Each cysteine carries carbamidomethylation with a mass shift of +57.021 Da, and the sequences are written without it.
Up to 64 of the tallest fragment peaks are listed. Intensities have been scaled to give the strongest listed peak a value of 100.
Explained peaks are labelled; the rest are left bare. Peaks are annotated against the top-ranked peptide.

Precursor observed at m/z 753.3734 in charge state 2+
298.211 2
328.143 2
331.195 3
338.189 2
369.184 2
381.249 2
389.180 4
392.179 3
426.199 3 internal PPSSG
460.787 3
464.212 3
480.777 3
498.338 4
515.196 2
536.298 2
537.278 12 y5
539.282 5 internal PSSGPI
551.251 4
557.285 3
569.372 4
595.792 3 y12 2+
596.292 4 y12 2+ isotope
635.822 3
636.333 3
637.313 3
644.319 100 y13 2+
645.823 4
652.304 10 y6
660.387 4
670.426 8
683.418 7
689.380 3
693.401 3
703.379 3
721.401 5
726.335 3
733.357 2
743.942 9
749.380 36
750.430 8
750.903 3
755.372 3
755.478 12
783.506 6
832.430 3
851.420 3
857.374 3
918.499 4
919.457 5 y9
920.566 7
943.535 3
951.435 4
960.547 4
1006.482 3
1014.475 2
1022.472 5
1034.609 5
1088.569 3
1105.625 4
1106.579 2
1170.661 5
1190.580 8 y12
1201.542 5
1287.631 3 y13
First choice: FAPPSSGPIN(+0.98)GSFAR
ID confidence: high
Modified residues: deamidation on N10; Bonds covered: 5 of 14; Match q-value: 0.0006; Neutral mass: 1504.732 Da; Order taken from the database: F1-A2, P4-S6, G7-I9, G11-R15

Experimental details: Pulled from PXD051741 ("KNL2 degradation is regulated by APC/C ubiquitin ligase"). Source organism: Arabidopsis thaliana. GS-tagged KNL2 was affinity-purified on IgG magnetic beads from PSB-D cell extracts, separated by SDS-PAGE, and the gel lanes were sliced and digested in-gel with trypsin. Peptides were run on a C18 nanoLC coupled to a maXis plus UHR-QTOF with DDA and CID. Proteins were proteolysed with trypsin. Mass spectrometer: maXis.